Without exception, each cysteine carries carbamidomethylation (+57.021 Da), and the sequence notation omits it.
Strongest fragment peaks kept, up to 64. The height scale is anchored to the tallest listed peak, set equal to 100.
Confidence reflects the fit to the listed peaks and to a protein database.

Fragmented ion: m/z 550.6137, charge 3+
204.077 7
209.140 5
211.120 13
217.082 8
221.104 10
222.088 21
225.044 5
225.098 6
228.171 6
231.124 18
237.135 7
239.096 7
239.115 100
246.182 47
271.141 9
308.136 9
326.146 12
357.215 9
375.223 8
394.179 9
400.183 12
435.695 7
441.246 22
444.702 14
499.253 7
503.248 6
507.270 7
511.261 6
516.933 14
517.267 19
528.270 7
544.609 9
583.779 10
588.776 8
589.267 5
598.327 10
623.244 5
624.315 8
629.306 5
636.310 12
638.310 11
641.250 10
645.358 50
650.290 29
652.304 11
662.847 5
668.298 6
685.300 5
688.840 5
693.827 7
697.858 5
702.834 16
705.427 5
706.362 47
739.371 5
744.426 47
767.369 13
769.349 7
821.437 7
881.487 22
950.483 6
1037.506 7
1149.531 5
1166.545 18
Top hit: THSEGEKHVGNVEVK (confidence 0.99)
Theoretical neutral mass: 1648.8169 Da
Share of listed intensity explained: 68%
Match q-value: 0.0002
Observed mass: 1648.819 Da
Matched peaks: 246.182 is y2 +VK, 375.223 is y3 +E, 645.358 is y6 +GNV, 744.426 is y7 +V, 881.487 is y8 +H, 441.246 is y8++, 598.327 is y11++ +GEK, 662.847 is y12++ +E, 706.362 is y13++ +S, 516.933 is y14+++ +H, 239.115 is b2 +TH, 326.146 is b3 +S, 641.250 is b6 +EGE, 769.349 is b7 +K, 588.776 is b11++, 638.310 is b12++ +V, 702.834 is b13++ +E, 228.171 is y2-H2O, 357.215 is y3-H2O, 221.104 is b2-H2O, 308.136 is b3-H2O, 623.244 is b6-H2O, 444.702 is b8-H2O++, 629.306 is b12-H2O++, 693.827 is b13-H2O++, 211.120 is a2, 544.609 is precursor-H2O+++, 209.140 is internal-HV-CO, 217.082 is internal-SE, 225.098 is internal-HS, 237.135 is internal-HV, 271.141 is internal-VGN, 400.183 is internal-GNVE, 517.267 is y14+++ M+1

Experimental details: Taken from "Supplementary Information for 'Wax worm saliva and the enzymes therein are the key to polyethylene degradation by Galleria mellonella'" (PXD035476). Biological source: Galleria mellonella. Saliva diluted in Tris-Cl/NaCl/DTT/glycerol buffer; tryptic peptides separated on Easy-nLC 1000 with PepMap C18 (15 cm), 60 min gradient; Q Exactive HF, data-dependent top-15 HCD, positive mode; Sequest/Proteome Discoverer search. Sample details: material: saliva; time: larva; medium: beeswax. Enzymatic digestion was performed using trypsin. Which instrument? Q Exactive HF.